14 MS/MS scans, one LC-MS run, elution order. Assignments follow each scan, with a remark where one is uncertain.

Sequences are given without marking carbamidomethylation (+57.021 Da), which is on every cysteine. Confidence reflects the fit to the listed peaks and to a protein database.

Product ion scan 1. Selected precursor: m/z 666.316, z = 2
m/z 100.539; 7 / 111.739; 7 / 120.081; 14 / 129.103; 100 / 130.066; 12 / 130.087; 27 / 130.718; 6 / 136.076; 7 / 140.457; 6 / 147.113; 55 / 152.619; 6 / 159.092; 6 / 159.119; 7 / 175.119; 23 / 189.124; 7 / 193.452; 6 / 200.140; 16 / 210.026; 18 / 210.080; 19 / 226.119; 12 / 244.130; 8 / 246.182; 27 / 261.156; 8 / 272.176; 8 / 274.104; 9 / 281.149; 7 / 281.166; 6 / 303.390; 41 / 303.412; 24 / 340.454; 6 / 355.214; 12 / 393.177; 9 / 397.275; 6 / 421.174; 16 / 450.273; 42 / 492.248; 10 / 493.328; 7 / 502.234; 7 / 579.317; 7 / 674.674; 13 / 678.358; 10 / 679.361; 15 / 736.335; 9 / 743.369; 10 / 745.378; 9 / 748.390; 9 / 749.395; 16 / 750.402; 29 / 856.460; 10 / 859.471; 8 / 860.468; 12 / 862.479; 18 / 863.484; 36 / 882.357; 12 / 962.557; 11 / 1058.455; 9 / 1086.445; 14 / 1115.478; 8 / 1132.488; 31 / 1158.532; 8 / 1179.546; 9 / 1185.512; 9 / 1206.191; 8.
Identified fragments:
120.08 imm F
129.10 y1-H2O+
130.09 y1-NH3+
147.11 y1+
200.14 b2+
246.18 y2+
274.10 internal-TDG
393.18 y7-H2O++
421.17 internal-TDGF
450.27 y4+
882.36 b8+
1058.46 a10+
1086.45 b10+
1115.48 y10-NH3+
1132.49 y10+
1185.51 b11+
Putative IDs:
1. AKTNNDTDGFVK plus a sodium ion in place of a proton (+21.982 Da), site not determined (possible, 40%)

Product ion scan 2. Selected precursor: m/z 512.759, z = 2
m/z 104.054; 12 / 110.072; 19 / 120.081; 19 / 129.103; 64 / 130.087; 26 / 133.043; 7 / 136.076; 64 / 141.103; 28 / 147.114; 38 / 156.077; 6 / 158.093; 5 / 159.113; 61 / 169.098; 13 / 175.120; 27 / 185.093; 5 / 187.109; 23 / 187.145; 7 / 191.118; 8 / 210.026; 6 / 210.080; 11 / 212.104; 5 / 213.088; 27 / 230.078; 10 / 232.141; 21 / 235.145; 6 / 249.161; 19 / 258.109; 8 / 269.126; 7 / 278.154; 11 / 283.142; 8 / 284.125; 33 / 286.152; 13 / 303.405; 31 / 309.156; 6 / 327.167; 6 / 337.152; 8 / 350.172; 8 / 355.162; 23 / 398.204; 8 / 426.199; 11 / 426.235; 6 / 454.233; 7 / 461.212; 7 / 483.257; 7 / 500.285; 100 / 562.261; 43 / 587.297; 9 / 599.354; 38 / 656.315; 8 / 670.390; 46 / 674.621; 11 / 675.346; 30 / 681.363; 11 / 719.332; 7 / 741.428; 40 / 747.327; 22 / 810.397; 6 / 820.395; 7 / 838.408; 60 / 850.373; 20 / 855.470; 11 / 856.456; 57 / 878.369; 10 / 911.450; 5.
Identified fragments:
136.08 imm Y
158.09 y1-NH3+
159.11 a2+
169.10 b2-H2O+
175.12 y1+
187.11 b2+
232.14 y2+
350.17 b3+
461.21 y4+
562.26 y5+
675.35 y6+
820.40 y7-H2O+
838.41 y7+
Putative IDs:
1. SVYLTNDGR (confident, 99%)

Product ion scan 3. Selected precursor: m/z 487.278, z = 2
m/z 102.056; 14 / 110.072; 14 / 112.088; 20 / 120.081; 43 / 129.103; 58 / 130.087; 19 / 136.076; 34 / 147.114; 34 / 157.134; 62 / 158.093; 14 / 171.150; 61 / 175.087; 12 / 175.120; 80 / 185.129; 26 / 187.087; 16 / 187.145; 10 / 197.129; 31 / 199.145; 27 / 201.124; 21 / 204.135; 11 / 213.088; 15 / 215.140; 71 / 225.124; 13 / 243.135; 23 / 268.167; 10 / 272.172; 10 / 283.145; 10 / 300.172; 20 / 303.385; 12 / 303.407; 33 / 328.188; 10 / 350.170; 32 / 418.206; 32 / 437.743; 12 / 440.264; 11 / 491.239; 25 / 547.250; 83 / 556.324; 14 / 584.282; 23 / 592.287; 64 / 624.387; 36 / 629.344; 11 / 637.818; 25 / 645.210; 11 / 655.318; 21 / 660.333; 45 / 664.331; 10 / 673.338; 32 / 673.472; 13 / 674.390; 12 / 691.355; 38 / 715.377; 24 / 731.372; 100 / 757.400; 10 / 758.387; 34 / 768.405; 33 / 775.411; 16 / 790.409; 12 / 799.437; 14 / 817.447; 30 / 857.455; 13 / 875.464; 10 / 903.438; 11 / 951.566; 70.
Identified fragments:
112.09 imm R-NH3
158.09 y1-NH3+
171.15 a2+
175.12 y1+
199.15 b2+
272.17 y2+
350.17 b3+
437.74 y8++
440.26 y4+
624.39 y6+
757.40 y7-H2O+
758.39 y7-NH3+
775.41 y7+
799.44 b8+
857.46 y8-NH3+
Putative IDs:
1. VVEIAPAPR with a sodium ion in place of a proton (+21.982 Da); the site is not settled (probable, 90%)

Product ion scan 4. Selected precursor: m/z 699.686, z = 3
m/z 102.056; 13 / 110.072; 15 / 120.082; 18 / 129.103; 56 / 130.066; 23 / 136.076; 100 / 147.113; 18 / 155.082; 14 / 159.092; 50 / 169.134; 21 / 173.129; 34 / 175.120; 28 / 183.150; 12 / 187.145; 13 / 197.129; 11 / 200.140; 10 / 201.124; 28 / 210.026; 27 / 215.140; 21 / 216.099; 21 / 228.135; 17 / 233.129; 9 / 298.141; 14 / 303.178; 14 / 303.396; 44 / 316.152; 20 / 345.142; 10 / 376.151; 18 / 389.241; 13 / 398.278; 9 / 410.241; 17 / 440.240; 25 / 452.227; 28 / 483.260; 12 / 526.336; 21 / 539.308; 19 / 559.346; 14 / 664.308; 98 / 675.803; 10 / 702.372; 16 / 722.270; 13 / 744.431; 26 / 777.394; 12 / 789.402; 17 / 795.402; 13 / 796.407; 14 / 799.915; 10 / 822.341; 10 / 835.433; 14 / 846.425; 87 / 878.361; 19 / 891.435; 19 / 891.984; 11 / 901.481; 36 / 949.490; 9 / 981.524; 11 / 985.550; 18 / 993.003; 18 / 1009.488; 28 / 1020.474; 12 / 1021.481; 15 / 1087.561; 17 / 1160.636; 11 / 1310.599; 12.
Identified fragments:
110.07 imm H
136.08 imm Y
159.09 imm W
175.12 y1+
200.14 b2+
303.18 y2+
376.15 internal-PYD
398.28 b4+
440.24 y3+
526.34 b5+
539.31 y4+
702.37 y5+
789.40 y6+
846.43 y7+
901.48 b8+
1009.49 y8+
1087.56 b9+
1310.60 y10+
Putative IDs:
1. KAVVQPYDWYGSYVHQR at M+1 (confident, 99%)

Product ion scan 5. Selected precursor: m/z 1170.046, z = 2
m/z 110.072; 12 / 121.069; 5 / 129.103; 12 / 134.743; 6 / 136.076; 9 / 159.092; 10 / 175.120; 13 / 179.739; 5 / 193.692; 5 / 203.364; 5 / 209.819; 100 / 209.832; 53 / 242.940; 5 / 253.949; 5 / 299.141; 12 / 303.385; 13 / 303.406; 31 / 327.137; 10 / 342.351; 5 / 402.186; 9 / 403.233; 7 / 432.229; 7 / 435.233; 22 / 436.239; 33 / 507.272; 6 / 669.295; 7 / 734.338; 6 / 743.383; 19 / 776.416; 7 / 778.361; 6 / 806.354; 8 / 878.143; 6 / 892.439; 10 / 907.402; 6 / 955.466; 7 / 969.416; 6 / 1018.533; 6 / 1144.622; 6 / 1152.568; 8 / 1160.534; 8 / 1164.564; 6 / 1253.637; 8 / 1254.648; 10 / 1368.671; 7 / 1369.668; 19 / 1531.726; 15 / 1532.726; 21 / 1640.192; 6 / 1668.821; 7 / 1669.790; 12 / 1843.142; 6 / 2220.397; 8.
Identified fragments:
110.07 imm H
136.08 imm Y
175.12 y1+
299.14 a2+
327.14 b2+
403.23 y3+
669.30 b5+
778.36 a6+
806.35 b6+
892.44 y8+
969.42 b7+
1152.57 y10+
1160.53 precursor-NH3++
1253.64 y11+
1254.65 y11+ 13C
1368.67 y12+
1369.67 y12+ 13C
1531.73 y13+
1532.73 y13+ 13C
Putative IDs:
1. YYENVHYDTFLATTTDVER at M+2 (confident, 99%)

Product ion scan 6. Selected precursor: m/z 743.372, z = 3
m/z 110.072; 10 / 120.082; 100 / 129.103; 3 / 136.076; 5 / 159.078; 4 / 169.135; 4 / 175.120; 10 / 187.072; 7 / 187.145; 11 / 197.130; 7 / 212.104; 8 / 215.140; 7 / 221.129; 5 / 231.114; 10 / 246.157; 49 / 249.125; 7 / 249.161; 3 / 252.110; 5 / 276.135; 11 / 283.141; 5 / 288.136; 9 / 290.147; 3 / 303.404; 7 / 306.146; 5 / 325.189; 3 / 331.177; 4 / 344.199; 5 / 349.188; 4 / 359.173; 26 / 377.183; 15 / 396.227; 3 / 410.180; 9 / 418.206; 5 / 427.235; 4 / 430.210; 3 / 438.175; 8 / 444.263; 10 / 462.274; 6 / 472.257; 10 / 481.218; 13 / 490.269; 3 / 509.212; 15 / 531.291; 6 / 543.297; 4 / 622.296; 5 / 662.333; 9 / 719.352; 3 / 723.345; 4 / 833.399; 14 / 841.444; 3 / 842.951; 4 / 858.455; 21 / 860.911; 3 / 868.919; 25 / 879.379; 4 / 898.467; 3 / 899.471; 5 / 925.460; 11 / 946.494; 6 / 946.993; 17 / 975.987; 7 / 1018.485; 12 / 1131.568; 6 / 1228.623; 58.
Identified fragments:
110.07 imm H
120.08 imm F
159.08 internal-GE-CO
169.14 internal-PV-CO
175.12 y1+
187.07 internal-GE
187.15 internal-TI-CO
197.13 internal-PV
215.14 internal-TI
221.13 internal-FT-CO
231.11 internal-FT-H2O
246.16 y2+
249.13 internal-FT
252.11 internal-NH
276.14 b3+
288.14 internal-GFT-H2O
306.15 internal-GFT
344.20 internal-VML
349.19 a4+
359.17 b4-H2O+
377.18 b4+
418.21 y4+
438.18 internal-GENH
462.27 a5+
472.26 b5-H2O+
490.27 b5+
531.29 y5+
543.30 b6-H2O+
662.33 y6+
833.40 y15++
858.46 y8+
868.92 y16++
925.46 y17++
975.99 y18++
1018.49 y9+
1131.57 y10+
1228.62 y11+
Putative IDs:
1. AGFTIAGENHPICPVMLGDAR at M+2 (confident, 99%)

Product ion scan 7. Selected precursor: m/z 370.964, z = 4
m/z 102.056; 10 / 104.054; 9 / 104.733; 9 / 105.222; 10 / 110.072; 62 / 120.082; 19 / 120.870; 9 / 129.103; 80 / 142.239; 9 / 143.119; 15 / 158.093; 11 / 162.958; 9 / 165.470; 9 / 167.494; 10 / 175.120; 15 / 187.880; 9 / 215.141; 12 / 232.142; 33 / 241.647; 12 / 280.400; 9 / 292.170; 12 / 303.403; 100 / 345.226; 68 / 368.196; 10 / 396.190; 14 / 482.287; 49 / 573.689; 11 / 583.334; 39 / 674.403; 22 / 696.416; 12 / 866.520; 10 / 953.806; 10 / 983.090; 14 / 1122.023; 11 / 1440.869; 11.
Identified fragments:
102.06 imm E
110.07 imm H
158.09 y1-NH3+
175.12 y1+
215.14 internal-LT
232.14 y2+
241.65 y4++
292.17 y5++
345.23 y3+
396.19 b4-H2O+
482.29 y4+
583.33 y5+
696.42 y6+
Putative IDs:
1. QDGLKELLTHLGR at M+1 (confident, 99%)

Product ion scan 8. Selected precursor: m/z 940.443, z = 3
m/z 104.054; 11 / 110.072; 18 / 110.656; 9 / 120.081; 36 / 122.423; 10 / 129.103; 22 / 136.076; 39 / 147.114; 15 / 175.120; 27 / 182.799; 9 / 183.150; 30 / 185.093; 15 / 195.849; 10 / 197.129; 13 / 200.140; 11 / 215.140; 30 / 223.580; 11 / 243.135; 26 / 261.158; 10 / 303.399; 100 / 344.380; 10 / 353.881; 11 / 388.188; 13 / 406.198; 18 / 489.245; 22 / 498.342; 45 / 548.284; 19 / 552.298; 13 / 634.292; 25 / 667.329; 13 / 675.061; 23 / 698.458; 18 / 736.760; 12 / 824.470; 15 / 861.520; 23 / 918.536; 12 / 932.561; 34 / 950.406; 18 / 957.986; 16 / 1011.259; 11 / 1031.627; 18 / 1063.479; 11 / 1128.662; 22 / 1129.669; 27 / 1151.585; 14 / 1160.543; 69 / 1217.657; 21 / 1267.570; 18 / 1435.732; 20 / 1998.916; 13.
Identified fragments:
104.05 imm M
110.07 imm H
120.08 imm F
129.10 y1-H2O+
147.11 y1+
261.16 y3+
489.25 y6+
552.30 b5+
634.29 b11++
667.33 b6+
950.41 y10+
1063.48 y11+
1160.54 y12+
1267.57 b11+
Putative IDs:
1. HAMLVDQQTNEMFIPLNSMEGGNGGK at M+1 (probable, 90%)

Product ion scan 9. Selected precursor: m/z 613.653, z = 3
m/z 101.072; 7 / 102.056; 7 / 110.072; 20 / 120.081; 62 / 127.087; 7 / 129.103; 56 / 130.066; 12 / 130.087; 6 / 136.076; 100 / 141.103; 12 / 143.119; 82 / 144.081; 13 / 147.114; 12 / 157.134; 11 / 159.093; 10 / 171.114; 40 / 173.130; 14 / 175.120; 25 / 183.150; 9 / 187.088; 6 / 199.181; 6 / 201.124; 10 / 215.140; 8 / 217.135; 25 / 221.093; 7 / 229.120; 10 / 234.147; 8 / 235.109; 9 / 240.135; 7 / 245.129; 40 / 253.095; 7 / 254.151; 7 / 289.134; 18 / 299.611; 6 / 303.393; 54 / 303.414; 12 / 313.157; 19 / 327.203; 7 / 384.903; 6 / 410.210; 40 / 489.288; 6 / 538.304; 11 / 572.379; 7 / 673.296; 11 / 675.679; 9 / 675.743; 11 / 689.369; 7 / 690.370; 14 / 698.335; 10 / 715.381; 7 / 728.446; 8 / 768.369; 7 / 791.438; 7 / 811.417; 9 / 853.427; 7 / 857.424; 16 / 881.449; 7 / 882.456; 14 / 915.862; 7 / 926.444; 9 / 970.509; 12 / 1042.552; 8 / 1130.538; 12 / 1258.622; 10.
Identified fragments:
110.07 imm H
120.08 imm F
136.08 imm Y
143.12 a2+
171.11 b2+
313.16 y2+
410.21 y3+
538.30 y4+
698.34 y5+
811.42 y6+
882.46 y7+
Putative IDs:
1. VAYGVDHTIALCKPFF at M+1 (probable, 90%)

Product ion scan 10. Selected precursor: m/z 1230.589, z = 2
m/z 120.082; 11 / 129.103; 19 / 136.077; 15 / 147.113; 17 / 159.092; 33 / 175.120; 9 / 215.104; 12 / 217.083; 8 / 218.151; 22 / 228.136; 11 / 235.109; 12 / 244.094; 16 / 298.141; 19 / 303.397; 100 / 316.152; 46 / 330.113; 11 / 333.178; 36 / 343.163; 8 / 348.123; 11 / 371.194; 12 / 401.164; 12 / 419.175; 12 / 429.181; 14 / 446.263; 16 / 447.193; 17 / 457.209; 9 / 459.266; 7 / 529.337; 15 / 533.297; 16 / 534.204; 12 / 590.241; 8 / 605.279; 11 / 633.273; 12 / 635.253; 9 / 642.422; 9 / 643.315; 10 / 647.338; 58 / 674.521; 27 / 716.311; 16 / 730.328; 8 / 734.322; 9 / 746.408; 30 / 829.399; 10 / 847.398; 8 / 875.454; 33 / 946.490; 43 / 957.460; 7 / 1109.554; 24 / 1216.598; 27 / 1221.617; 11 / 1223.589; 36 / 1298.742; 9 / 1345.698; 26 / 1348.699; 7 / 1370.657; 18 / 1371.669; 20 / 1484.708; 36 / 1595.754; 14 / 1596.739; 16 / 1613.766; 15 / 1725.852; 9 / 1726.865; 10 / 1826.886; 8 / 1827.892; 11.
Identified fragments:
120.08 imm F
129.10 y1-H2O+
136.08 imm Y
147.11 y1+
159.09 imm W
215.10 b2+
217.08 internal-DT
218.15 y2+
235.11 internal-YA
298.14 b3-H2O+
316.15 b3+
330.11 internal-DTM-H2O
333.18 y3+
343.16 internal-EVN
348.12 internal-DTM
401.16 internal-TMW-H2O
419.18 internal-TMW
429.18 b4-H2O+
446.26 y4+
447.19 b4+
533.30 y5+
534.20 internal-DTMW
605.28 a5+
633.27 b5+
647.34 y6+
716.31 b6-H2O+
734.32 b6+
746.41 y7+
829.40 b7-H2O+
847.40 b7+
875.45 y8+
946.49 y9+
957.46 b8-H2O+
1109.55 y10+
1223.59 y11+
1370.66 y12+
1371.67 y12+ 13C
1484.71 y13+
1595.75 y14-NH3+
1725.85 y15+
1726.87 y15+ 13C
1826.89 y16+
1827.89 y16+ 13C
Putative IDs:
1. VDTMWTLQNFNYAEVNSLDAK at M+1 (confident, 98%)

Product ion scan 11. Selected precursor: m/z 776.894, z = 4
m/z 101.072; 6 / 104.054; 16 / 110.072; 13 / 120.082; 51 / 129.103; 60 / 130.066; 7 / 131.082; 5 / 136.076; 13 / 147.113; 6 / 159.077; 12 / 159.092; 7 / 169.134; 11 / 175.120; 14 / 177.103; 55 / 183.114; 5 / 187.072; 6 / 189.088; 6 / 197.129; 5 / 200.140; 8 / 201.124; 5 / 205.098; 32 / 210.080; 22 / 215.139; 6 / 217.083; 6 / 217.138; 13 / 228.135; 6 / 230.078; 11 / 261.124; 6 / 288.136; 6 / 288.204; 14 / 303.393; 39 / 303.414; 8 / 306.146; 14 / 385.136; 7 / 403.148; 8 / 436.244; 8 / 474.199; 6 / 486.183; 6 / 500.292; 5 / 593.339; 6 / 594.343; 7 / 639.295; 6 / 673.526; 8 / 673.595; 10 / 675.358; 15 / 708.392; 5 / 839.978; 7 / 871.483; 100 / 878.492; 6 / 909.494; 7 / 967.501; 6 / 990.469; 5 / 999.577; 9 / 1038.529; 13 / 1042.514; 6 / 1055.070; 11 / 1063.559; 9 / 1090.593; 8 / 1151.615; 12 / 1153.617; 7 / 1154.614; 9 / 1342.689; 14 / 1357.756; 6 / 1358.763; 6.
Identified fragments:
101.07 imm Q
104.05 imm M
110.07 imm H
120.08 imm F
131.08 internal-TG-CO
159.08 internal-TG
159.09 imm W
169.13 internal-PV-CO
175.12 y1+
177.10 a2+
183.11 internal-IS-H2O
187.07 internal-GE
189.09 internal-TS
197.13 internal-PV
201.12 internal-IS
205.10 b2+
217.08 internal-DT
288.14 b3-H2O+
306.15 b3+
403.15 internal-TGED
436.24 y8++
474.20 b5-H2O+
500.29 y9++
675.36 y6+
839.98 y16++
871.48 y8+
999.58 y9+
1055.07 y20++
1090.59 y21++
1154.61 y22++
1357.76 y13+
1358.76 y13+ 13C
Putative IDs:
1. GFTGEDTSQAGMEIHAISSALKPVATWAAR at M+2 (probable, 90%)

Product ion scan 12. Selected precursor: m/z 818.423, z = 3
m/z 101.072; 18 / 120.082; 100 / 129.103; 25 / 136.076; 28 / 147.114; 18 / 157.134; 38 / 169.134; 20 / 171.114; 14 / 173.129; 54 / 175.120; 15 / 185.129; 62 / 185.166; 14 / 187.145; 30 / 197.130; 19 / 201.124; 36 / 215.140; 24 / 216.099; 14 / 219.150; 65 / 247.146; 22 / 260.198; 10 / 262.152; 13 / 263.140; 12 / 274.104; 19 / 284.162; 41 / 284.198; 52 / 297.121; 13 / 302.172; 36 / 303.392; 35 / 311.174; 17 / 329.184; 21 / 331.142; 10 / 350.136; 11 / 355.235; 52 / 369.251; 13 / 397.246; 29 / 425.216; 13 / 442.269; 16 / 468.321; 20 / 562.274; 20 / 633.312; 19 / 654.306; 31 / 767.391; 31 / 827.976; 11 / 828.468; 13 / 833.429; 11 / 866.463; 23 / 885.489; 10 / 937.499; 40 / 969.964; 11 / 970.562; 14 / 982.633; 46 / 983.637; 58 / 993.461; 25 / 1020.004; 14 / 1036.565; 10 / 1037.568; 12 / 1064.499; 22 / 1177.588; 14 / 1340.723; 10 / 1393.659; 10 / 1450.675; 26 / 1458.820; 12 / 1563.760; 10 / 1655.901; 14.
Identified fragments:
120.08 imm F
136.08 imm Y
173.13 a2+
175.12 y1+
201.12 b2+
262.15 y2+
274.10 internal-GSE
284.16 b3-H2O+
302.17 b3+
397.25 b4-H2O+
425.22 y3+
562.27 y4+
633.31 y5+
833.43 y7+
969.96 y18++
993.46 y8+
1064.50 y9+
1177.59 y10+
1393.66 y12+
1450.68 y13+
1563.76 y14+
Putative IDs:
1. SITIVGNGFIGSELACSLAHYSR at M+1 (confident, 98%)

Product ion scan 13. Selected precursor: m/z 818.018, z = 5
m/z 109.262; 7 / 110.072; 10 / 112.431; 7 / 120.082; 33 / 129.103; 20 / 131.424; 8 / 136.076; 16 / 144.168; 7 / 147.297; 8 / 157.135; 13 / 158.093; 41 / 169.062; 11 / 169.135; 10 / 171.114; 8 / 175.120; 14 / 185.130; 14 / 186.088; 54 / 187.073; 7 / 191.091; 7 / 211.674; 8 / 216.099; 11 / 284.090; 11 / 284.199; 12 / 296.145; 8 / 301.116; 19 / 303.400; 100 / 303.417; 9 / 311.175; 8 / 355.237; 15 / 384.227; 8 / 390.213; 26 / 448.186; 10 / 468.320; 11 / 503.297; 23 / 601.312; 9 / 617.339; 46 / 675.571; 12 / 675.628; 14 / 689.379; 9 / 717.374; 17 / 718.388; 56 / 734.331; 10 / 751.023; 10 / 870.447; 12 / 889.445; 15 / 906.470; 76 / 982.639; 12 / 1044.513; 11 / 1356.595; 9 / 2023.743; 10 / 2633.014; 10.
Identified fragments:
110.07 imm H
120.08 imm F
157.14 internal-IA-CO
158.09 a2+
169.06 b2-NH3+
175.12 y1+
185.13 internal-IA
186.09 b2+
187.07 internal-AD
216.10 internal-NT
284.09 b3-NH3+
301.12 b3+
390.21 y3+
448.19 b4+
503.30 y4+
617.34 y5+
718.39 y6+
889.45 b23+++
906.47 y8+
Putative IDs:
1. NADFANTIIAETHKFWQNLVHQSPASGSISTTNITNR at M+2 (likely, 80%)

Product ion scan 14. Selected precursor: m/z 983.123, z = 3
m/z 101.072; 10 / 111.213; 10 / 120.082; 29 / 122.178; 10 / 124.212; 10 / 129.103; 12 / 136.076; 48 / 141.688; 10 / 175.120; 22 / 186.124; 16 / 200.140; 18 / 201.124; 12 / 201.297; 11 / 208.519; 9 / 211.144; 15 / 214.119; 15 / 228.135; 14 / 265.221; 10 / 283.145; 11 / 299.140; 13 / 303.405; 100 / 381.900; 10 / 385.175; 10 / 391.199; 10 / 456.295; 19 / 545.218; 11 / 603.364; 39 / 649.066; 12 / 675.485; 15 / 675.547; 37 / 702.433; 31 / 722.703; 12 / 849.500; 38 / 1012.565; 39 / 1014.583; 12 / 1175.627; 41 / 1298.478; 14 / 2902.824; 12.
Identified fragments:
120.08 imm F
136.08 imm Y
175.12 y1+
201.12 internal-SI
456.30 y4+
545.22 b6-H2O+
603.36 y5+
702.43 y6+
849.50 y7+
1012.57 y8+
1175.63 y9+
1298.48 b12+
Putative IDs:
1. TGSESTPDNYMDLCSIYYFVFPALR at M+1 (probable, 90%)

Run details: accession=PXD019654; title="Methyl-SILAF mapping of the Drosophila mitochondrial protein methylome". Origin (species): Drosophila melanogaster. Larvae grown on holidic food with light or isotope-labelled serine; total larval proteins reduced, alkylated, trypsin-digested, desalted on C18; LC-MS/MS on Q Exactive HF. Digestion protease: trypsin. The experiment used HCD for fragmentation.